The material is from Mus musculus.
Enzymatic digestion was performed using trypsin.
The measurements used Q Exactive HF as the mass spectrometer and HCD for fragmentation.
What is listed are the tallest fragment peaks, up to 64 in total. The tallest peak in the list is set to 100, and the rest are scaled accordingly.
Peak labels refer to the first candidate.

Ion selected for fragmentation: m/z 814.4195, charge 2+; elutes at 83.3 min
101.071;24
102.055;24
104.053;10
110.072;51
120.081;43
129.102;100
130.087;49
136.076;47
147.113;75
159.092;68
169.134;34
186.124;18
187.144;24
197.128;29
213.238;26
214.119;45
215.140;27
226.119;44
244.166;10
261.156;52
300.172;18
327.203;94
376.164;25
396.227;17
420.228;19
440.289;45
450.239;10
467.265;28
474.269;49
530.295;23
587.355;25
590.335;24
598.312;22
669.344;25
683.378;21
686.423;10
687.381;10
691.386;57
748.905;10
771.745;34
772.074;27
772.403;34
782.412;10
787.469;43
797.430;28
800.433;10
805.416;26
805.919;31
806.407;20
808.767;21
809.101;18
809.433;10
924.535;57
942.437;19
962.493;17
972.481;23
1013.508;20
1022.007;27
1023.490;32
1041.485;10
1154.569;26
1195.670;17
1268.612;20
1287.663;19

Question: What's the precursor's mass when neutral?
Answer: 1626.824 Da, where the mass equals 2 times (m/z − 1.00728).

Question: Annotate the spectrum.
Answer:
y1 147.113
y2 261.156
y5 474.269
y6 587.355
y7 686.423
y8 787.469
y9 924.535
y12 1195.670
y13++ 691.386
y14++ 748.905
b9 1041.485
b10 1154.569
b12 1268.612
y1-H2O 129.102
y1-NH3 130.087
parent-H2O++ 805.416
int. GGV 214.119
int. VIGG 327.203
imm M 104.053
imm H 110.072
imm W 159.092
parent-H2O++ 13C 805.919

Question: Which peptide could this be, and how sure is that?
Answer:
1) MDWGTLHTVIGGVNK, near certain